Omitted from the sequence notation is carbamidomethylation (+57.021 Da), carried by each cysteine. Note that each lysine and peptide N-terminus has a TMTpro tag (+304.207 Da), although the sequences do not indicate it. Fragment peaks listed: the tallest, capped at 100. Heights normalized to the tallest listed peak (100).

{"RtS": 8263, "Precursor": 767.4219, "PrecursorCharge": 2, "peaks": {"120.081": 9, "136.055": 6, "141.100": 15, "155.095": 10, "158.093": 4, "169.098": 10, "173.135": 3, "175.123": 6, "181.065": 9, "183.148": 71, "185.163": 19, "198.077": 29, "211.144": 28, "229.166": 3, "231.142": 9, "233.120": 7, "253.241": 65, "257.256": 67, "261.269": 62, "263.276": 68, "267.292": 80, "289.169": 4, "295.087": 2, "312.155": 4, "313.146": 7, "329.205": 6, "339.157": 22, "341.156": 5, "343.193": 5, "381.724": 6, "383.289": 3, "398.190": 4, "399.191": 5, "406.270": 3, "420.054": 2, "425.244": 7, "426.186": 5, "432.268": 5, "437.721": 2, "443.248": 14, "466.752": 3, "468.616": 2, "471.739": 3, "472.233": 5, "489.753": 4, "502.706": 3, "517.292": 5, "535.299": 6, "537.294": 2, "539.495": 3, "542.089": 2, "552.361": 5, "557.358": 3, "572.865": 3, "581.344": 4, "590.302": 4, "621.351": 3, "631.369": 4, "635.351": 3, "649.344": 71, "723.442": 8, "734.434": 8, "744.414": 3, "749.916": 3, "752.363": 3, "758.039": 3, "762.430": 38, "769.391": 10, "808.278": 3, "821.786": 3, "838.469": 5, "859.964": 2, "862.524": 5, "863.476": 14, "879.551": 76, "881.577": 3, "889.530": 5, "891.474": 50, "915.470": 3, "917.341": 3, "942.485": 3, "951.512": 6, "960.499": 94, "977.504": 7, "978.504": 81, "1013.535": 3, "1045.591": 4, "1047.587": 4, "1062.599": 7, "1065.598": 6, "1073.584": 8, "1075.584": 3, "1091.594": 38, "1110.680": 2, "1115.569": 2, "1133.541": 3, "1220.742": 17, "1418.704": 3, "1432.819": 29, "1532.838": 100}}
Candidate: ETNLESLPLVD [99%]
Formula: C61[13C]7H113N13[15N]2O24
Precursor error: +2.2 ppm
Explained intensity: 29%
Backbone bonds with an ion: 6 of 10
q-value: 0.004
Protein match: Vimentin (VIM, P48670)
Observed mass: 1532.829 Da
Stretches of unproven order: E1-T2, P8-D11
Annotation: 960.50: b6-H2O; 978.50: b6; 649.34: b3; 891.47: b5; 762.43: b4; 1091.59: b7; 863.48: a5; 443.25: y4; 734.43: a4; 1073.58: b7-H2O; 425.24: y4-H2O; 535.30: b2; 517.29: b2-H2O; 621.35: a3; 744.41: b4-H2O

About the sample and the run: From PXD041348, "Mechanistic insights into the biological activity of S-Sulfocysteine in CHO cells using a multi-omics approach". Species sampled: Cricetulus griseus. Sample details: run type: fraction series; strain: CHO-K1 GS; material: cells; extract: tryptic peptides, high pH reversed-phase fraction; fraction: fraction 1. For digestion, trypsin was used. The peptides were measured on timsTOF Pro.